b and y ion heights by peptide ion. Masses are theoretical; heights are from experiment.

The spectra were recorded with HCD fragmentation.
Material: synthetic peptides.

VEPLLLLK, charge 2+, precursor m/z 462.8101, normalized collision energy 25
696.5018|1.00 = y6
348.7545|0.64 = y6^2
229.1183|0.42 = b2
486.3650|0.05 = y4
373.2809|0.04 = y3
825.5444|0.04 = y7
599.4490|0.03 = y5
147.1128|0.02 = y1
260.1969|0.02 = y2

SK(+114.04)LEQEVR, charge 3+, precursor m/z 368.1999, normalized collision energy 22
531.2885|1.00 = y4
403.2299|0.94 = y3
274.1874|0.56 = y2
330.1772|0.48 = b2
443.2613|0.42 = b3
175.1190|0.32 = y1
572.3038|0.29 = b4
660.3311|0.28 = y5
286.6556|0.16 = b4^2
773.4152|0.12 = y6
266.1479|0.08 = y4^2
387.2112|0.08 = y6^2
700.3624|0.07 = b5

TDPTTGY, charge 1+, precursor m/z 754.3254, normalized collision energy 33
538.2507|1.00 = y5
340.1503|0.36 = y3
182.0812|0.25 = y1
239.1026|0.14 = y2
314.1347|0.13 = b3
217.0819|0.12 = b2
441.1980|0.11 = y4
516.2300|0.11 = b5
415.1823|0.09 = b4

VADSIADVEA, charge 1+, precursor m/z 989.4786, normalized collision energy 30
286.1397|1.00 = b3
373.1718|0.91 = b4
672.3199|0.87 = b7
486.2558|0.62 = b5
171.1128|0.28 = b2
557.2930|0.25 = b6
219.0975|0.12 = y2
771.3883|0.09 = b8

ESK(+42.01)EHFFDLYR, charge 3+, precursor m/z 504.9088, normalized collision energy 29
566.2933|1.00 = y4
713.3617|0.65 = y5
451.2664|0.52 = y3
648.8222|0.51 = y9^2
499.2481|0.45 = y7^2
860.4301|0.45 = y6
338.1823|0.37 = y2
563.7695|0.35 = y8^2
692.3383|0.35 = y10^2
175.1190|0.13 = y1
997.4890|0.07 = y7
357.1845|0.04 = y5^2
430.7187|0.04 = y6^2
226.1368|0.03 = y3^2
653.2889|0.02 = b5
283.6503|0.01 = y4^2
1126.5316|0.01 = y8

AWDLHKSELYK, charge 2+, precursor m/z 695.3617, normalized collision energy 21
566.8035|1.00 = y9^2
904.4887|0.95 = y7
373.1506|0.87 = b3
622.3090|0.73 = b10^2
767.4298|0.68 = y6
509.2900|0.65 = y8^2
1243.6106|0.59 = b10
639.3348|0.52 = y5
623.2936|0.50 = b5
147.1128|0.47 = y1
1132.5997|0.47 = y9
1080.5472|0.46 = b9
751.3886|0.45 = b6
310.1761|0.40 = y2
258.1237|0.39 = b2
659.8431|0.37 = y10^2
423.2602|0.36 = y3
967.4632|0.29 = b8
1017.5728|0.29 = y8
486.2347|0.20 = b4
452.7480|0.13 = y7^2

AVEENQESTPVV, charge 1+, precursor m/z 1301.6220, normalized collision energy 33
671.2995|1.00 = b6
314.2074|0.84 = y3
543.2409|0.71 = b5
800.3421|0.70 = b7
171.1128|0.66 = b2
429.1980|0.59 = b4
300.1554|0.56 = b3
415.2551|0.31 = y4
217.1547|0.16 = y2
988.4218|0.10 = b9
887.3741|0.08 = b8

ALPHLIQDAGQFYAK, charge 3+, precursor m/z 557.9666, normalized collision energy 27
744.3857|1.00 = y13^2
713.3617|0.61 = y6
185.1284|0.32 = b2
899.4258|0.29 = y8
528.2817|0.18 = y4
784.3988|0.18 = y7
645.4083|0.16 = b6
888.4938|0.13 = b8
444.7505|0.11 = b8^2
532.3242|0.11 = b5
381.2133|0.09 = y3
218.1499|0.08 = y2
656.3402|0.08 = y5
695.8593|0.08 = y12^2
1027.4844|0.06 = y9
147.1128|0.05 = y1
1140.5684|0.05 = y10
1253.6525|0.05 = y11
387.2371|0.04 = b7^2
773.4669|0.04 = b7
392.7030|0.03 = y7^2
480.2691|0.03 = b9^2
514.2458|0.03 = y9^2
357.1845|0.02 = y6^2
419.2401|0.02 = b4
959.5309|0.02 = b9
328.6738|0.01 = y5^2
572.8091|0.01 = b11^2
800.9277|0.01 = y14^2

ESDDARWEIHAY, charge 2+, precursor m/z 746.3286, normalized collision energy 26
620.2731|1.00 = b10^2
655.7916|0.72 = b11^2
1102.4800|0.71 = b9
989.3959|0.32 = b8
390.1772|0.28 = y3
523.2643|0.14 = y8^2
503.2613|0.09 = y4
580.7778|0.08 = y9^2
253.1183|0.07 = y2
681.8073|0.06 = y11^2
1239.5389|0.06 = b10
182.0812|0.05 = y1
674.2740|0.04 = b6
551.7437|0.03 = b9^2
638.2913|0.03 = y10^2
860.3533|0.03 = b7
1045.5214|0.03 = y8
495.2016|0.02 = b8^2
632.3038|0.02 = y5
818.3832|0.02 = y6
447.1358|0.01 = b4
1275.5753|0.01 = y10